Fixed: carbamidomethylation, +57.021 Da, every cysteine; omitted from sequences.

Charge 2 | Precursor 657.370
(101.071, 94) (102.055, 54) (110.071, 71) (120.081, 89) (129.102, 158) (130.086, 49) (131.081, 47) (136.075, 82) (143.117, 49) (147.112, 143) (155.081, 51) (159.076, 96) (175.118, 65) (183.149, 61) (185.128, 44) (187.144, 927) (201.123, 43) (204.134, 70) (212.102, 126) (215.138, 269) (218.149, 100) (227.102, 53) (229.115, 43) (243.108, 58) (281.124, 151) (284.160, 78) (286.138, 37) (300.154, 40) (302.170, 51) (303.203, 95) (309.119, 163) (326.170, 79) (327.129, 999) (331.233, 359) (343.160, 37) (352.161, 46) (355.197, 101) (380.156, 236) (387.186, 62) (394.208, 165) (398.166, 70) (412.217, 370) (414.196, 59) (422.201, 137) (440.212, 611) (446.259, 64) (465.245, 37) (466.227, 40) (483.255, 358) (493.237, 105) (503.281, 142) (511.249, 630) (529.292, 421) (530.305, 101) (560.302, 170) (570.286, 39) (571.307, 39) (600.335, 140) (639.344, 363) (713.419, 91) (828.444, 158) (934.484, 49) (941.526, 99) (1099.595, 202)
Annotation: 147.11 = y1 +K; 204.13 = y2 +G; 303.20 = y3 +V; 529.29 = y5 +PE; 600.34 = y6 +A; 713.42 = y7 +L; 828.44 = y8 +D; 941.53 = y9 +L; 1099.60 = y11 +SA; 215.14 = b2 +TI; 302.17 = b3 +S; 129.10 = y1-H2O; 130.09 = y1-NH3; 284.16 = b3-H2O; 355.20 = b4-H2O; 187.14 = a2; 286.14 = int(EVG); 300.15 = int(ALD); 326.17 = int(PEV); 387.19 = int(SALD); 102.06 = immonium E
Top hit: TISALDLAPEVGK - very high
Modifications: none
Backbone bonds with an ion: 10 of 12
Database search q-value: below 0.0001
Protein's organism: Mus musculus
Precursor neutral mass: 1312.725 Da

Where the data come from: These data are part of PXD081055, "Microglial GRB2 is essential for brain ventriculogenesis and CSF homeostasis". The sample under study is from Mus musculus. Enzyme: trypsin. The peptide ions were fragmented by HCD; the mass spectrometer was Q Exactive Plus.